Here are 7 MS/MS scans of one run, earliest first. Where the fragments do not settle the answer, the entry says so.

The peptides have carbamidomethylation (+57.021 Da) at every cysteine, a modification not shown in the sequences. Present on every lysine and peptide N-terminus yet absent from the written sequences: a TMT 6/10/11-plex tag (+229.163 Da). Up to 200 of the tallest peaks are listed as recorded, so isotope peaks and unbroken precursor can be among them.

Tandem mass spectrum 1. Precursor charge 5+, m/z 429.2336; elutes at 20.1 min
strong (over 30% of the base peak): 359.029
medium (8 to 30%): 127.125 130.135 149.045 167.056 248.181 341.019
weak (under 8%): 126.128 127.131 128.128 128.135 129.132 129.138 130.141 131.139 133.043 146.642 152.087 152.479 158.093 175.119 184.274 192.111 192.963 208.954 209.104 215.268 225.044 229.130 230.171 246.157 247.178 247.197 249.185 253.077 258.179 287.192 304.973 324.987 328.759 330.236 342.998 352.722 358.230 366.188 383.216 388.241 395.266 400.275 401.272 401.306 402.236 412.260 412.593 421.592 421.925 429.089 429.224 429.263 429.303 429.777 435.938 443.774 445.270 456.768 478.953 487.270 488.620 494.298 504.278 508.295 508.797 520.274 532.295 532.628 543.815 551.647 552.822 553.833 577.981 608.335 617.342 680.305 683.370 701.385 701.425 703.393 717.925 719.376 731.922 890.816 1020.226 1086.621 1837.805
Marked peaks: no ion series assigned
Best hit: unknown

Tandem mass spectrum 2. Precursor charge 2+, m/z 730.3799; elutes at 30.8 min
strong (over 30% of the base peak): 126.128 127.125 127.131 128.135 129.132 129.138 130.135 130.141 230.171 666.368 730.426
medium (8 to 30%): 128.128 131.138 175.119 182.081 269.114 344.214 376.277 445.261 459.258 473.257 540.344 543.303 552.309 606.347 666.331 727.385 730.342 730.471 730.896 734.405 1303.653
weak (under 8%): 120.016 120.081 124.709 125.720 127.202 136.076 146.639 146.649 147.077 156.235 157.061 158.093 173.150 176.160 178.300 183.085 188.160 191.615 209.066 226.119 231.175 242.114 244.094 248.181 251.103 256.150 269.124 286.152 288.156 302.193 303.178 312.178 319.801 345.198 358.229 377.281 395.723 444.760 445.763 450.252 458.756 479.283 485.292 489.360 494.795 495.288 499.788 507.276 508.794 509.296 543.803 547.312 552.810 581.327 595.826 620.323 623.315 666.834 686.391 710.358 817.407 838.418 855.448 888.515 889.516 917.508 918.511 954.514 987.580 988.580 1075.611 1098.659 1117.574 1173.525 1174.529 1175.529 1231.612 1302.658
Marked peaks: no ion series assigned
Best hit: unidentified

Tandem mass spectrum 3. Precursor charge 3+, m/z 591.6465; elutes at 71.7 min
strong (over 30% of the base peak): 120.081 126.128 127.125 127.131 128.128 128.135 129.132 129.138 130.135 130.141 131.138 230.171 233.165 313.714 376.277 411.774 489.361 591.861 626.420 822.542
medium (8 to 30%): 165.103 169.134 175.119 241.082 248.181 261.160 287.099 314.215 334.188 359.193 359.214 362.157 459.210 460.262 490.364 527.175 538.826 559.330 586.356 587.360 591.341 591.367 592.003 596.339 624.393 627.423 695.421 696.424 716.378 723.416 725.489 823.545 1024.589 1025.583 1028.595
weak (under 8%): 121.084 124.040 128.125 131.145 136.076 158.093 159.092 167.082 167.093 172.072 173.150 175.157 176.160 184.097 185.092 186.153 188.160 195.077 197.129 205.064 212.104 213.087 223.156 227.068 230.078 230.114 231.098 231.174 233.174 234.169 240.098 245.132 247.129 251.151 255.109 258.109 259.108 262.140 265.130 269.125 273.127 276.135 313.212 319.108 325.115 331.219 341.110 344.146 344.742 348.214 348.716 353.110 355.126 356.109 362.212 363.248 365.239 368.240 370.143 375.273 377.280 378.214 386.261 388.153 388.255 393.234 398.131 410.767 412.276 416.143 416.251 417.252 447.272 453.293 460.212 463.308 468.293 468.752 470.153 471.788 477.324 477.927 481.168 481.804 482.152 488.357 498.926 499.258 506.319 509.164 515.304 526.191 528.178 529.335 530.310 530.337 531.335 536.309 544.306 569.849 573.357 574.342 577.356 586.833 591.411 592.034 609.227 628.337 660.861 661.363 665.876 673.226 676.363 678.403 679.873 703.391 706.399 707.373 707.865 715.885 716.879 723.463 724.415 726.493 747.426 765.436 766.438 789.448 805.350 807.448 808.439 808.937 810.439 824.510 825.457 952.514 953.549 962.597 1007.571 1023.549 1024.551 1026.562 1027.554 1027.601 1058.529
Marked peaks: no ion series assigned
Best hit: none found

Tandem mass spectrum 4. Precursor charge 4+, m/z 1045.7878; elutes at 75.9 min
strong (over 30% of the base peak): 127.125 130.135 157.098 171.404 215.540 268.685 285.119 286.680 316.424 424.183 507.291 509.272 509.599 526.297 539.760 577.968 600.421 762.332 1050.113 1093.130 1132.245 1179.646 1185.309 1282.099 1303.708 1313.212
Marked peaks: no ion series assigned
Best hit: unidentified

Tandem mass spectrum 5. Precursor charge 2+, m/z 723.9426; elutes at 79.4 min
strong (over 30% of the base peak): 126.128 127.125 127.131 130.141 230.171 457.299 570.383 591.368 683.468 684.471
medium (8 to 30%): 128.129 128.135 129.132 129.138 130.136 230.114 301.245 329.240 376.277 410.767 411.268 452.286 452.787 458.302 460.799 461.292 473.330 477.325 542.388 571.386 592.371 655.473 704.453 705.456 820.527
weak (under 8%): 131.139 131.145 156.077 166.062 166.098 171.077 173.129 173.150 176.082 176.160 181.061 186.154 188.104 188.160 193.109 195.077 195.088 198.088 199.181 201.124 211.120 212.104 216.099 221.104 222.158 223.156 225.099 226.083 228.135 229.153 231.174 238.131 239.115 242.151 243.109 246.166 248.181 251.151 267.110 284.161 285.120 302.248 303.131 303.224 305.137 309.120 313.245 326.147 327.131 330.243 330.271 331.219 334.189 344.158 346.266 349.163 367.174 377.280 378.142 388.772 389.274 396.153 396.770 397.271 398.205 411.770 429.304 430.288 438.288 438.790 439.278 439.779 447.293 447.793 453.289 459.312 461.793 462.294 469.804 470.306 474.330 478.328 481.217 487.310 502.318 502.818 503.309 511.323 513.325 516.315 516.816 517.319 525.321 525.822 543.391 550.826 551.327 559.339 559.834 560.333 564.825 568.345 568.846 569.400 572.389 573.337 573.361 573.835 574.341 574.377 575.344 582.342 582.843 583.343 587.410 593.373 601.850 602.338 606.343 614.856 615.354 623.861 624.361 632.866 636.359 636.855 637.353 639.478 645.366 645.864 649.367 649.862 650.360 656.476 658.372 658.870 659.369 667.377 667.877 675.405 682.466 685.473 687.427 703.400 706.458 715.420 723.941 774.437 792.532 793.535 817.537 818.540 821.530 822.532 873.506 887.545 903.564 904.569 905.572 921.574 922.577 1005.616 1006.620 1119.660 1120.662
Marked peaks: tag reporter (126.128); tag reporter (127.125); tag reporter (127.131); tag reporter (128.129); tag reporter (128.135); tag reporter (129.132); tag reporter (129.138); tag reporter (130.136); tag reporter (130.141); tag reporter (131.139); tag reporter (131.145); tag ion (230.171); tag ion isotope (231.174); a1 (303.224); b1 (331.219); y1 (376.277); y1 isotope (377.280); b2 (430.288); y2 (473.330); y2 isotope (474.330); y3 (574.377); a4 (675.405); b4 (703.400); p++ (723.941); b5 (774.437); b6 (873.506)
Best hit: TVSWAVTPK (75%)
Probable second peptide in the scan: VQLLHTQNTSLINTK [z=3] - b2 (457.299); y2 (477.325); b3 (570.383); y3 (591.368); b4 (683.468); y4 (704.453); y5 (817.537); b5 (820.527); y6 (904.569); b6 (921.574); y7 (1005.616); y8 (1119.660)

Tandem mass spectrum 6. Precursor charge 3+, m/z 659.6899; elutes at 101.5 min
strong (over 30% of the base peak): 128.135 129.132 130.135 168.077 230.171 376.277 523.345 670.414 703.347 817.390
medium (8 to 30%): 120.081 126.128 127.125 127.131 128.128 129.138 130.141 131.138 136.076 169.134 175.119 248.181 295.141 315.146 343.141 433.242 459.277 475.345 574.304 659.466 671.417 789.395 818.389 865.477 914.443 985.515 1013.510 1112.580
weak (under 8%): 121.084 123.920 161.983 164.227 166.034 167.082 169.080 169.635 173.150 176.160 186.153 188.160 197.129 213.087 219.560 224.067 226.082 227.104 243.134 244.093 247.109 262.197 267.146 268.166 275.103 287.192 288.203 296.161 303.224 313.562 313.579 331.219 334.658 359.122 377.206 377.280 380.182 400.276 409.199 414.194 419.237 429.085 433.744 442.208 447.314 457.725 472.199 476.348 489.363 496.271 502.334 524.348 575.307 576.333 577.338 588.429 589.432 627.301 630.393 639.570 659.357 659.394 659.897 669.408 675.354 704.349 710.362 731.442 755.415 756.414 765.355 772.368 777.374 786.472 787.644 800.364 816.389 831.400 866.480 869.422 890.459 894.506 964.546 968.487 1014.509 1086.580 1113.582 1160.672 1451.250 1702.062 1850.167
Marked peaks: no ion series assigned
Best hit: unknown

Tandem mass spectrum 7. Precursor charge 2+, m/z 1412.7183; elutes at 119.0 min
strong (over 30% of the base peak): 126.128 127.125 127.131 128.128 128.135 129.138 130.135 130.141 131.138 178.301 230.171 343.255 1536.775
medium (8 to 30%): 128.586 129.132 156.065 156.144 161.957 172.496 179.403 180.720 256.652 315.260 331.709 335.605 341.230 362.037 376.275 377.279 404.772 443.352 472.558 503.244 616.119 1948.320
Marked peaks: no ion series assigned
Best hit: unknown

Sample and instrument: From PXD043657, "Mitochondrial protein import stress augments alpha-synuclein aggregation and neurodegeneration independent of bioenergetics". This sample is of Mus musculus origin. Recorded for this sample: material: spinal cord, Triton X-100 insoluble fraction; extract: 0.5% Triton X-100 insoluble fraction. Digestion: trypsin. Source instrument: Orbitrap Fusion Lumos.